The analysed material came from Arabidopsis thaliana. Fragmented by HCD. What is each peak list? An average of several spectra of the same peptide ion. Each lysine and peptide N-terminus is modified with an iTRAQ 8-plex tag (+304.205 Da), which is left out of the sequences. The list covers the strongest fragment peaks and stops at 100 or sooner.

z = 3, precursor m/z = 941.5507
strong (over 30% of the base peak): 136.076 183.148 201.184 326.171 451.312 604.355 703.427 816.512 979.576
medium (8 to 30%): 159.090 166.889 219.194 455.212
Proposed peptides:
* GLEVLYLVEPIDEVAVQSLK [very likely]
PTMs: only the fixed ones
Formula: C116[13C]14H216N28[15N]2O38
Theoretical neutral mass: 2821.6302 Da
Cleavages seen: 5 of 19
Source protein: Heat shock protein 90-6, mitochondrial (HSP90-6, F4JFN3)
Taxon: Arabidopsis thaliana
Peak assignments: b4 at 703.427; b5 at 816.512; b3 at 604.355; b6 at 979.576; internal-VEP at 326.171; immonium Y at 136.076; y1 at 451.312; internal-EPID at 455.212